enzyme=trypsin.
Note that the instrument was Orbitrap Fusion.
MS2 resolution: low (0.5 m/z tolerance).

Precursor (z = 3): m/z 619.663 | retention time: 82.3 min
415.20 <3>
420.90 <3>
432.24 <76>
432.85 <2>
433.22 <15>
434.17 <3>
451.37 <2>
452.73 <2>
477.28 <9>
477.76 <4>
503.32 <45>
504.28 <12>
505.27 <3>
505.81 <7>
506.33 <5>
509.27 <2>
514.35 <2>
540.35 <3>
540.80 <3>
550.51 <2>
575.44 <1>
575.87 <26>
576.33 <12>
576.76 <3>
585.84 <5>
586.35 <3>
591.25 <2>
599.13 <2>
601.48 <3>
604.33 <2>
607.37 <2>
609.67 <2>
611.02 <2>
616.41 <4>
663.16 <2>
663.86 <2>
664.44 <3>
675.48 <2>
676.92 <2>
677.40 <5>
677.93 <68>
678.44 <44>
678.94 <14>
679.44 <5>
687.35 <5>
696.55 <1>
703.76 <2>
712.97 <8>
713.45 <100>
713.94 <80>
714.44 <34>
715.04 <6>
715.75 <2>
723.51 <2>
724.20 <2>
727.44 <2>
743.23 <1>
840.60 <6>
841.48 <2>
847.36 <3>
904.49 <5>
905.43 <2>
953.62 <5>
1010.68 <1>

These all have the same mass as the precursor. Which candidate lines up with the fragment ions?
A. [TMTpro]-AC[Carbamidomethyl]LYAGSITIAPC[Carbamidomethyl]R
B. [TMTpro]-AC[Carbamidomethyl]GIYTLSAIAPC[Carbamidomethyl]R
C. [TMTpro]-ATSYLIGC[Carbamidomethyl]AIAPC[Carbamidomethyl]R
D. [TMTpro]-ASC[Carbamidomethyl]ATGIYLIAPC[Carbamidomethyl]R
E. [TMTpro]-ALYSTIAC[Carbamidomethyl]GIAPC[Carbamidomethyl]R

[TMTpro]-ATSYLIGC[Carbamidomethyl]AIAPC[Carbamidomethyl]R, choice C.

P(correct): 0.99
Annotation: 432.24 [y3]; 452.73 [y8^2+]; 477.28 [b2]; 503.32 [y4]; 504.28 [y4 M+1]; 585.84 [b8^2+]; 616.41 [y5]; 677.93 [b10^2+]; 687.35 [y6]; 713.45 [b11^2+]; 727.44 [b4]; 840.60 [b5]; 841.48 [b5 M+1]; 847.36 [y7]; 904.49 [y8]; 905.43 [y8 M+1]; 953.62 [b6]